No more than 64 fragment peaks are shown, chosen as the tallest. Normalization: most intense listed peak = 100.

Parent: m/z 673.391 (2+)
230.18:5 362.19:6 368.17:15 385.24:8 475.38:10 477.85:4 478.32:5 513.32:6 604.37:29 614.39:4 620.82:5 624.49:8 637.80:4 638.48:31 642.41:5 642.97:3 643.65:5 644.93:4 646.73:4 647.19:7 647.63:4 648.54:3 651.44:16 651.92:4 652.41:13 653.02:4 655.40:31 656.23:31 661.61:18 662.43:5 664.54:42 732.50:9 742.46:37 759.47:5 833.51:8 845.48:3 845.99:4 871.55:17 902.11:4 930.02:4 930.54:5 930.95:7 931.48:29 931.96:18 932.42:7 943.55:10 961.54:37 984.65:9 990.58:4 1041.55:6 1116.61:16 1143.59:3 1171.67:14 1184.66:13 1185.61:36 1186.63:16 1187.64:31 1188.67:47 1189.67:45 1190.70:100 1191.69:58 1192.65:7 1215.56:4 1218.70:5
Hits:
1. (+304.21)-GIEGATQPLR: 99%
PTMs: a TMTpro tag on the N-terminus | Molecular formula: C52[13C]7H101N15[15N]2O18 | Matched intensity: 30% | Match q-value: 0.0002 | Source protein: Riboflavin biosynthesis protein RibD (KY5_1194c, A0A291Q3M6) | Position in protein: 212-221 | Protein's organism: Streptomyces formicae | Observed mass: 1344.767 Da | Residues the ladder does not order: P8-L9
Matched peaks:
b1: 362.19
y3-NH3: 368.17
y3: 385.24
b2: 475.38
y4: 513.32
b3: 604.37
y5: 614.39
b4: 661.61
b4 isotope: 662.43
precursor-H2O 2+: 664.54
b5: 732.50
y7: 742.46
b6: 833.51
y8: 871.55
b7-H2O: 943.55
b7: 961.54
y9: 984.65
b8-NH3: 1041.55
b9: 1171.67

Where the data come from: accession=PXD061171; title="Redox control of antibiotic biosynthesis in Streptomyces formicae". Sample origin: Streptomyces formicae. The sample: material: whole-cell biomass; medium: SFM agar; time: 5 days growth. The digest was prepared with trypsin. The instrument in this experiment was Orbitrap Eclipse; ions were fragmented by CID. Fragment tolerance: 0.5 m/z.